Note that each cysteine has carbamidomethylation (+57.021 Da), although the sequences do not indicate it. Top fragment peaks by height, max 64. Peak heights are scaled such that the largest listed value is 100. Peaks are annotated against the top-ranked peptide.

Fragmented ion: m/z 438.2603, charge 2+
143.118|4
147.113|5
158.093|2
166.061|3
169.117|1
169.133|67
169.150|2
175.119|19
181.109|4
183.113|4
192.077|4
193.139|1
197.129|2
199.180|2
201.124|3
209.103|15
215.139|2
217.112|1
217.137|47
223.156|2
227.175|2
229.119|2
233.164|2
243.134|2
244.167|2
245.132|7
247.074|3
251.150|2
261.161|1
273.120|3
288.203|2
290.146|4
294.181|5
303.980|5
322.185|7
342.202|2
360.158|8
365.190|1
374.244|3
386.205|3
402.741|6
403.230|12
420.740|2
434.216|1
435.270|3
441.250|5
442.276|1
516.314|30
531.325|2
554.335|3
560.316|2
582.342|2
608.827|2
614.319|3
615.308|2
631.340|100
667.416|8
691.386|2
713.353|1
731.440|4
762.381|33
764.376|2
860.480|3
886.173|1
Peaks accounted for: 147.113 [y1], 294.181 [y2], 441.250 [y3], 554.335 [y4], 667.416 [y5], 402.741 [y6(2+)], 209.103 [b2], 322.185 [b3], 435.270 [b4], 582.342 [b5], 181.109 [a2]
Likeliest peptide: AHLIFFK (90%)
Chemical formula: C45H66N10O8
Precursor error: -0.5 ppm
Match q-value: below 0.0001
Protein match: Damage-control phosphatase ARMT1 (ARMT1, A3KMX8)
Protein positions: 359-365
Measured neutral mass: 874.506 Da

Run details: Sample species: Bos taurus. Experimental condition: material: hypothalamic arcuate nucleus. Proteolysis was carried out with trypsin. Spectra were recorded on Q Exactive HF using HCD fragmentation.